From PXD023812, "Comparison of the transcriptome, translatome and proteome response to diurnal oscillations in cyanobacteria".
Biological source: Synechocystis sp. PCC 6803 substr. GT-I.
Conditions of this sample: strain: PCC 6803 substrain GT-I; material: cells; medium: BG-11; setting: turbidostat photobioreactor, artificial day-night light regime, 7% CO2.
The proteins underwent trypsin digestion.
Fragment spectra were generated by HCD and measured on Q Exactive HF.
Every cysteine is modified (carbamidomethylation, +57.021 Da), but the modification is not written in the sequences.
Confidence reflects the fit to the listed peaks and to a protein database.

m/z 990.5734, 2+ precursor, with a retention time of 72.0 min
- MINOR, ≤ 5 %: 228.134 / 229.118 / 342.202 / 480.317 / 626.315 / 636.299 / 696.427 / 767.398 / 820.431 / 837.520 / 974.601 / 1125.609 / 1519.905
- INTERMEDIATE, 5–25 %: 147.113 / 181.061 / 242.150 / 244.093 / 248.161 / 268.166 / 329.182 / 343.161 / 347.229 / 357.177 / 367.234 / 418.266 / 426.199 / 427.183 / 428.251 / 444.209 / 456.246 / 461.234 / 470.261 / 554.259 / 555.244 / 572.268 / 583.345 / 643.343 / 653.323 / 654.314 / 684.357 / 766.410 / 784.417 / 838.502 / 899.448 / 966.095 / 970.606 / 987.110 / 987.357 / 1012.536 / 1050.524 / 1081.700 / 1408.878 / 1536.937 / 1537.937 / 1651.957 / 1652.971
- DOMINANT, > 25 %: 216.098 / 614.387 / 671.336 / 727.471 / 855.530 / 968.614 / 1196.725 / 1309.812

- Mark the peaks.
  147.113 y1 +K, 248.161 y2 +T, 347.229 y3 +V, 418.266 y4 +A, 614.387 y6 +PV, 727.471 y7 +L, 855.530 y8 +Q, 968.614 y9 +L, 1081.700 y10 +I, 1196.725 y11 +D, 1309.812 y12 +I, 1408.878 y13 +V, 1536.937 y14 +Q, 1651.957 y15 +D, 216.098 b2 +SQ, 329.182 b3 +L, 444.209 b4 +D, 572.268 b5 +Q, 671.336 b6 +V, 784.417 b7 +I, 899.448 b8 +D, 1012.536 b9 +I, 1125.609 b10 +L, 837.520 y8-H2O, 838.502 y8-NH3, 696.427 y13-NH3++, 1519.905 y14-NH3, 426.199 b4-H2O, 427.183 b4-NH3, 554.259 b5-H2O, 555.244 b5-NH3, 653.323 b6-H2O, 654.314 b6-NH3, 766.410 b7-H2O, 767.398 b7-NH3, 643.343 a6, 228.134 int. QV, 229.118 int. LD, 242.150 int. QL, 244.093 int. DQ, 268.166 int. PVA, 342.202 int. IDI, 343.161 int. DQV, 357.177 int. QLD, 367.234 int. PVAV, 456.246 int. LDQV, 470.261 int. DILQ, 1537.937 y14 isotope, 1652.971 y15 isotope

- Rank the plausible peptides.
  - SQLDQVIDILQLPVAVTK - 99%

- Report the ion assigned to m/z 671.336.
  m/z 671.336 is labelled b6, which refers to the first 6 residues (SQLDQV), charge 1+.

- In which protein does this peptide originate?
  Ycf45 protein (ycf45, P72964), residues 435 to 452.

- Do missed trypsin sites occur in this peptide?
  It has none.

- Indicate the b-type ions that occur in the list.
  b2, b3, b4, b5, b6, b7, b8, b9 and b10.